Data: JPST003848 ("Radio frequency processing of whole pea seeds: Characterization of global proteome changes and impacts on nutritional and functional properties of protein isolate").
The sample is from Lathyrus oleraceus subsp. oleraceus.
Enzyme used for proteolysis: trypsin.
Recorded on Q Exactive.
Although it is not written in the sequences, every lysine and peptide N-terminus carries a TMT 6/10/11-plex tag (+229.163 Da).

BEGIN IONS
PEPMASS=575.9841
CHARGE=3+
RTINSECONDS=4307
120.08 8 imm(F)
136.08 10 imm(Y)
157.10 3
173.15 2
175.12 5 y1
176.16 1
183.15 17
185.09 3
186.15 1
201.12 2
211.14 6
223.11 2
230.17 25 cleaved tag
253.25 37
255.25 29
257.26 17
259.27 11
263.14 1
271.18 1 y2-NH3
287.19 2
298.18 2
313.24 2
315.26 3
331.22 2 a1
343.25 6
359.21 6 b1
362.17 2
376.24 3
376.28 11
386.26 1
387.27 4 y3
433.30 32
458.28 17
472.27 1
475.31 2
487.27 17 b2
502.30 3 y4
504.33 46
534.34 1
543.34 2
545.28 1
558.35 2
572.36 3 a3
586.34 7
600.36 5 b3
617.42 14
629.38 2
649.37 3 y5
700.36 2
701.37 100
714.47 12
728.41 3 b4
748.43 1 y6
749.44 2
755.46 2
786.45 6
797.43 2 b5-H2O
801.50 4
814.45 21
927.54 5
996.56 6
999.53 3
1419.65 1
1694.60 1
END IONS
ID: EQIQSYVFDVIR
Chance of being right: 90%
PTMs: only the fixed ones | Molecular formula: C76[13C]4H125N18[15N]O23 | Calculated monoisotopic mass: 1724.9300 Da | Precursor error: +0.3 ppm | Share of listed intensity explained: 18% | Cleavages seen: 9 of 11 | Order taken from the database: S5-Y6, V10-I11
Further peaks fit a co-eluting peptide: LDQDILSPLAGK (3+), giving y1 376.28, y2 433.30, b2 458.28, y3 504.33, b3 586.34, y4 617.42, b4 701.37, y5 714.47, y6 801.50, b5 814.45, b6 927.54